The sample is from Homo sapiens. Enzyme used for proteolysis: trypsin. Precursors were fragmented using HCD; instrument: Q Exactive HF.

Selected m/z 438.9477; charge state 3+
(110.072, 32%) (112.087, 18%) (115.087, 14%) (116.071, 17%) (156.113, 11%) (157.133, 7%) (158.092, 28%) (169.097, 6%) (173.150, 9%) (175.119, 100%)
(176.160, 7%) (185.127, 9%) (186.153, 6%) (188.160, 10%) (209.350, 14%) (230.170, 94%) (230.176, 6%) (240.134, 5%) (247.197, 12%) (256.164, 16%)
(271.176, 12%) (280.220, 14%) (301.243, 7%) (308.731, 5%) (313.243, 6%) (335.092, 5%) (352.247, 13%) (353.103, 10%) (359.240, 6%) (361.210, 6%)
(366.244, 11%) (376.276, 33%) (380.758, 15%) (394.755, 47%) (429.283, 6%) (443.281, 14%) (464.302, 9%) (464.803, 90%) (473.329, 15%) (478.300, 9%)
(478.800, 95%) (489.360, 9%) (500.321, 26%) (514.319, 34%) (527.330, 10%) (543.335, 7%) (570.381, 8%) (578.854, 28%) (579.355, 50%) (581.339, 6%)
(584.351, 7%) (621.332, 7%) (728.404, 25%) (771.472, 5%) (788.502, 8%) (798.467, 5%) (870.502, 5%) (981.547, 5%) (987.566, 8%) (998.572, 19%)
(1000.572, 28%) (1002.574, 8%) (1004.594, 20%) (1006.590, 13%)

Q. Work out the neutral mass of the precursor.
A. The m/z less the proton mass (1.00728), all multiplied by 3, is 1313.821 Da.

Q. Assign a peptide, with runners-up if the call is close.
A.
1. [TMT6plex]-K[TMT6plex]GSGPAALR: 99%

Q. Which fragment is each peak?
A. 112.09 Imm-R-17, 158.09 y1-17, 175.12 y1, 230.17 whole tag, 240.13 PAA internal, 256.16 AAL internal, 271.18 y2-17, 359.24 y3, 366.24 b3^2+, 394.76 b4^2+, 443.28 b5^2+, 478.80 b6^2+, 514.32 b7^2+, 527.33 y5, 584.35 y6, 728.40 y8, 771.47 b4-17, 788.50 b4

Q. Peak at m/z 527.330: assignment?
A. The ion y5 accounts for m/z 527.330: the last 5 residues (PAALR), charge 1+.

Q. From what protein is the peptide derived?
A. Mannosyl-oligosaccharide 1,2-alpha-mannosidase IA (MAN1A1, P33908), residues 29 to 37.

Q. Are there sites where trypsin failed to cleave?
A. The number of missed sites is 1: after K1.

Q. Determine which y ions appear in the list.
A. y1, y3, y5, y6 and y8.